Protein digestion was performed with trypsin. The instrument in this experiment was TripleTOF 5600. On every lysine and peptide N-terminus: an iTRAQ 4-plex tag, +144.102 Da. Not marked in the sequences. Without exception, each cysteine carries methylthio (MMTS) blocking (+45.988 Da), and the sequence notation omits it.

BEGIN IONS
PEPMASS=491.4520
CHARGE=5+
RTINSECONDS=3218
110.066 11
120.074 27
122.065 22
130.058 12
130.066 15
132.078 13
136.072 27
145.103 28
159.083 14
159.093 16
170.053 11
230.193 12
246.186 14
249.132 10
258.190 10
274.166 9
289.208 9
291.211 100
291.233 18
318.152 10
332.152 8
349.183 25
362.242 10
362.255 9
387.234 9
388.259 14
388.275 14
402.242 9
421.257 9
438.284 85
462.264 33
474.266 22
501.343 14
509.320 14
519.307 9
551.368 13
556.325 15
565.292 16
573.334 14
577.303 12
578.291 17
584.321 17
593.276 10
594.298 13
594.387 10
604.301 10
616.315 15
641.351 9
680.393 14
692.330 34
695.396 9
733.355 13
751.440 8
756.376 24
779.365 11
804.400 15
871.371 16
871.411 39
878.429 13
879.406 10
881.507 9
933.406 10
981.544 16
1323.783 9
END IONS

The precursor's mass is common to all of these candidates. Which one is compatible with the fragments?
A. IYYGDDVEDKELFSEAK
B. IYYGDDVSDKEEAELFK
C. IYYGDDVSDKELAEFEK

B

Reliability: 99%
Peak identities: 258.190 (b_1+), 291.211 (y_1+), 421.257 (b_2+), 438.284 (y_2+), 551.368 (y_3+), 556.325 (a_3+), 584.321 (b_3+), 641.351 (b_4+), 751.440 (y_5+), 756.376 (b_5+), 871.411 (b_6+), 878.429 (b_13-H2O++)